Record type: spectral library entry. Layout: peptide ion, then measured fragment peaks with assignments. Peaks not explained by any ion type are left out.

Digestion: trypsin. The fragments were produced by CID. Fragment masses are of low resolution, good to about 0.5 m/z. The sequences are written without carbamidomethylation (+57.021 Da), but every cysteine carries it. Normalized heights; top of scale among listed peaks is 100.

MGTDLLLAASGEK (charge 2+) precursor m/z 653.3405
420.20;24 (y_4)
442.24;8 (y_9-H2O 2+)
491.18;30 (y_5)
500.19;23 (b_5-H2O)
518.23;14 (b_5)
562.23;44 (y_6)
563.18;11 (y_6 isotope)
631.32;27 (b_6)
632.37;14 (b_6 isotope)
644.18;100 (precursor-H2O 2+)
675.35;58 (y_7)
676.36;14 (y_7 isotope)
726.36;9 (b_7-H2O)
744.33;18 (b_7)
788.43;49 (y_8)
789.33;15 (y_8 isotope)
797.38;13 (b_8-H2O)
815.39;16 (b_8)
816.40;9 (b_8 isotope)
886.43;18 (b_9)
901.52;12 (y_9)
1030.46;9 (b_11)
1159.50;11 (b_12)
Confidence: near certain, 99%

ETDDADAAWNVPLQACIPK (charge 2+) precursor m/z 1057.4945
716.45;6 (y_6)
771.18;16 (b_8-H2O)
789.15;6 (b_8)
926.55;100 (y_8)
927.53;27 (y_8 isotope)
957.40;7 (b_9-H2O)
975.48;14 (b_9)
1008.57;15 (y_9-NH3)
1025.39;20 (y_9)
1026.53;7 (y_9 isotope)
1139.51;26 (y_10)
1140.53;11 (y_10 isotope)
1170.45;28 (b_11-H2O)
1171.48;19 (b_11-H2O isotope)
1188.43;33 (b_11)
1189.45;13 (b_11 isotope)
1325.68;30 (y_11)
1326.67;11 (y_11 isotope)
1396.79;18 (y_12)
1467.83;5 (y_13)
1468.66;5 (y_13 isotope)
1526.62;9 (b_14)
1870.71;15 (b_17)
Confidence: near certain, 99%

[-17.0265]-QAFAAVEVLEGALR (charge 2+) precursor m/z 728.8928
288.10;43 (y_2)
359.15;28 (y_3)
400.96;59 (b_4)
416.19;74 (y_4)
472.22;31 (b_5)
545.23;85 (y_5)
571.14;39 (b_6)
658.27;53 (y_6)
659.33;26 (y_6 isotope)
700.28;44 (b_7)
757.41;78 (y_7)
758.51;30 (y_7 isotope)
799.26;91 (b_8)
886.41;84 (y_8)
887.53;32 (y_8 isotope)
912.44;100 (b_9)
913.36;46 (b_9 isotope)
985.43;52 (y_9)
1041.46;59 (b_10)
1042.41;40 (b_10 isotope)
1056.54;36 (y_10)
1169.63;50 (b_12)
1170.51;30 (b_12 isotope)
1282.67;33 (b_13)
Confidence: near certain, 99%